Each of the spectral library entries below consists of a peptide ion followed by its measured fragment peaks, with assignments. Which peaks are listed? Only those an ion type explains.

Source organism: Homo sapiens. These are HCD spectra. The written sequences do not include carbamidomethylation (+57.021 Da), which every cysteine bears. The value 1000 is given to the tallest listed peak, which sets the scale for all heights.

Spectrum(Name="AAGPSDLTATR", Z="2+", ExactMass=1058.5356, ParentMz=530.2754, x=[115.087, 127.087, 143.082, 155.081, 175.119, 200.100, 242.112, 276.167, 300.119, 347.205, 448.254, 561.337, 676.363, 763.398, 843.414, 860.450, 917.467], ab=[364, 495, 173, 320, 189, 70, 114, 96, 159, 434, 949, 985, 745, 1000, 113, 176, 434], ann=["a2+", "internal GP-CO", "b2+", "internal GP", "y1+", "b3+", "internal GPS", "y2+", "internal PSD", "y3+", "y4+", "y5+", "y6+", "y7+", "y8-NH3+", "y8+", "y9+"])
P(correct): 99%

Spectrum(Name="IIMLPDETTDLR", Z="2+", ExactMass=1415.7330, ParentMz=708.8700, x=[175.119, 185.092, 199.181, 213.087, 217.137, 227.176, 245.132, 288.203, 340.205, 342.130, 358.216, 403.231, 443.178, 443.305, 471.301, 473.728, 504.278, 530.269, 605.326, 659.251, 716.359, 734.368, 849.395, 928.438, 929.428, 946.448, 1059.532, 1190.573, 1303.661], ab=[47, 11, 374, 23, 103, 664, 81, 341, 15, 21, 285, 10, 11, 23, 16, 120, 14, 20, 58, 41, 16, 170, 70, 20, 28, 1000, 138, 281, 12], ann=["y1+", "internal PD-CO", "a2+", "internal PD", "internal IM-CO", "b2+", "internal IM", "y2+", "b3-H2O+", "internal PDE", "b3+", "y3+", "internal PDET", "a4+", "b4+", "y8++", "y4+", "y9++", "y5+", "internal PDETTD", "y6-H2O+", "y6+", "y7+", "y8-H2O+", "y8-NH3+", "y8+", "y9+", "y10+", "y11+"])
P(correct): 90%

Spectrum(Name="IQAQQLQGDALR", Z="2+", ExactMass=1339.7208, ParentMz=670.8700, x=[175.120, 200.105, 214.157, 225.124, 242.152, 288.204, 313.190, 328.163, 359.242, 441.248, 531.294, 605.328, 605.822, 659.354, 772.438, 883.470, 900.500, 1011.527, 1028.558, 1099.592], ab=[226, 55, 42, 210, 730, 48, 200, 152, 220, 55, 366, 89, 47, 429, 426, 55, 390, 105, 240, 1000], ann=["y1+", "internal QA", "a2+", "b2-NH3+", "b2+", "y2+", "b3+", "internal QAQ", "y3+", "b4+", "y5+", "y11-H2O++", "y11-NH3++", "y6+", "y7+", "y8-NH3+", "y8+", "y9-NH3+", "y9+", "y10+"])
P(correct): 99%

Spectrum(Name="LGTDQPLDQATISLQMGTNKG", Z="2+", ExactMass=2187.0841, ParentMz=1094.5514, x=[171.113, 183.149, 186.123, 201.123, 204.134, 211.144, 217.082, 244.092, 256.093, 272.161, 274.104, 318.176, 326.171, 327.129, 329.182, 345.139, 369.176, 387.187, 402.161, 419.225, 442.193, 454.229, 476.246, 487.250, 497.234, 515.245, 525.268, 594.286, 607.286, 612.298, 626.311, 717.330, 718.315, 725.379, 735.346, 837.422, 848.428, 918.433, 935.460, 1048.545, 1122.530, 1132.560, 1149.591, 1220.624, 1331.652, 1463.705, 1673.844], ab=[175, 253, 170, 111, 326, 196, 179, 496, 128, 180, 205, 561, 447, 134, 197, 248, 289, 429, 295, 311, 119, 362, 991, 177, 361, 465, 328, 122, 1000, 163, 211, 114, 449, 144, 456, 140, 381, 119, 991, 399, 151, 122, 457, 379, 231, 210, 393], ann=["b2+", "internal PL-CO", "y2-H2O+", "internal IS", "y2+", "internal PL", "internal TD", "internal DQ", "internal GTD-H2O", "b3+", "internal GTD", "y3+", "internal PLD", "internal TDQ-H2O", "internal SLQ", "internal TDQ", "b4-H2O+", "b4+", "internal GTDQ", "y4+", "internal TDQP", "internal DQPL", "y5+", "a5+", "b5-H2O+", "b5+", "internal PLDQA", "b6-H2O+", "y6+", "b6+", "internal PLDQAT", "y7-H2O+", "y7-NH3+", "b7+", "y7+", "y16++", "y8+", "y9-NH3+", "y9+", "y10+", "b11-H2O+", "y11-NH3+", "y11+", "y12+", "y13-NH3+", "y14+", "y16+"])
P(correct): 99%

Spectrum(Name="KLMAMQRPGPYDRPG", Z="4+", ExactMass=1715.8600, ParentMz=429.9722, x=[101.072, 104.053, 112.087, 136.076, 155.082, 173.092, 175.090, 203.084, 217.137, 224.175, 225.160, 242.186, 245.132, 254.161, 272.136, 285.166, 311.183, 312.165, 329.193, 352.671, 355.216, 373.227, 416.269, 427.242, 435.198, 439.239, 444.220, 444.267, 498.760, 507.273, 562.784, 563.278, 571.789, 607.283, 637.309, 672.826, 704.337, 761.358, 858.410], ab=[59, 584, 81, 287, 38, 298, 46, 38, 160, 58, 68, 98, 71, 37, 112, 82, 52, 51, 439, 122, 63, 112, 68, 43, 73, 99, 794, 250, 199, 1000, 100, 252, 699, 570, 181, 91, 55, 54, 157], ann=["imm. Q", "imm. M", "imm. R-NH3", "imm. Y", "y2-H2O+", "y2+", "internal MA-CO", "internal MA", "internal LM-CO", "b2-H2O+", "b2-NH3+", "b2+", "internal LM", "internal RP", "internal DR", "internal QR", "y3-H2O+", "y3-NH3+", "y3+", "y6++", "b3-H2O+", "b3+", "a4+", "b4-NH3+", "internal YDR", "internal QRPG", "y4+", "b4+", "b9-NH3++", "b9++", "y10-H2O++", "y10-NH3++", "y10++", "y5+", "y11++", "y12++", "y6+", "y7+", "y8+"])
P(correct): 99%

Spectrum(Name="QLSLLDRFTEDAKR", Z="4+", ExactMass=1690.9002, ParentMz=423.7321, x=[120.081, 158.092, 173.128, 175.119, 179.116, 187.629, 201.123, 214.155, 224.139, 225.122, 245.142, 286.186, 303.214, 311.172, 374.250, 385.216, 404.736, 417.552, 419.230, 419.478, 455.247, 489.277, 511.772, 560.277, 569.285, 593.310, 616.822, 617.315, 618.315, 625.827, 650.828, 682.370, 719.362, 725.882, 726.384], ab=[160, 62, 968, 510, 51, 921, 129, 137, 147, 59, 87, 66, 277, 113, 322, 31, 62, 237, 137, 135, 71, 177, 194, 86, 377, 55, 89, 88, 100, 1000, 127, 112, 30, 64, 68], ann=["imm. F", "y1-NH3+", "internal LS-CO", "y1+", "y3-NH3++", "y3++", "internal LS", "a2+", "b2-H2O+", "b2-NH3+", "y4++", "y2-NH3+", "y2+", "b3-H2O+", "y3+", "internal LDR", "b7-H2O++", "y10+++", "p-H2O++++", "p-NH3++++", "y11+++", "y4+", "y8++", "y9-H2O++", "y9++", "b10-H2O++", "y10-H2O++", "y10-NH3++", "y5+", "y10++", "b11-H2O++", "y11++", "y6+", "y12++", "y12++ M+1"])
P(correct): 99%